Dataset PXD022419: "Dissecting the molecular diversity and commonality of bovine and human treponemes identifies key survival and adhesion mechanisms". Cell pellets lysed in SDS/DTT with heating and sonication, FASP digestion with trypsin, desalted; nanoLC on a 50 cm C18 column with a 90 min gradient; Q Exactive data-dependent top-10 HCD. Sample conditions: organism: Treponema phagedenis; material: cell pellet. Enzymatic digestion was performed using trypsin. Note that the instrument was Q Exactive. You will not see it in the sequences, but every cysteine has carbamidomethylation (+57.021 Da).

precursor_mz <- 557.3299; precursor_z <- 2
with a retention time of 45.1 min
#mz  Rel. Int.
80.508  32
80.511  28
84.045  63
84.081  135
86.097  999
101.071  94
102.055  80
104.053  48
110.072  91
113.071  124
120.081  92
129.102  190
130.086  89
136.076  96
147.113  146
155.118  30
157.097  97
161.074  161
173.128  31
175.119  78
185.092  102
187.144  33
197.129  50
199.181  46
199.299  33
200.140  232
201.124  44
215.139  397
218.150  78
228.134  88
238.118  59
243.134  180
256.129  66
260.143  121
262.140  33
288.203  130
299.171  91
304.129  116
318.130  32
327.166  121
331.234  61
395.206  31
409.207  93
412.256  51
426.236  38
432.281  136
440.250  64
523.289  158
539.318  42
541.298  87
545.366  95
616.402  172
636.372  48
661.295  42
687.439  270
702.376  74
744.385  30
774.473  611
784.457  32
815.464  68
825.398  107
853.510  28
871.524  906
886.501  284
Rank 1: IEPSAALTLAK (prob. 99%)
Theoretical neutral mass: 1112.6441 Da; Explained intensity: 68%; Cleavages seen: 9 of 10; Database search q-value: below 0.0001; Source protein: Holliday junction branch migration complex subunit RuvB (ruvB, A0A0B7GUQ9)
Peak annotations: 84.045 [imm(E-H2O)] | 84.081 [imm(K-NH3)] | 86.097 [imm(L/I)] | 102.055 [imm(E)] | 129.102 [y1-H2O] | 130.086 [y1-NH3] | 147.113 [y1] | 157.097 [int. PS-CO] | 185.092 [int. PS] | 200.140 [y2-H2O] | 201.124 [y2-NH3] | 215.139 [a2] | 218.150 [y2] | 238.118 [int. PSA-H2O] | 243.134 [b2] | 256.129 [int. PSA] | 327.166 [int. PSAA] | 331.234 [y3] | 409.207 [b4-H2O] | 432.281 [y4] | 440.250 [int. PSAAL] | 541.298 [int. PSAALT] | 545.366 [y5] | 616.402 [y6] | 687.439 [y7] | 774.473 [y8] | 853.510 [y9-H2O] | 871.524 [y9]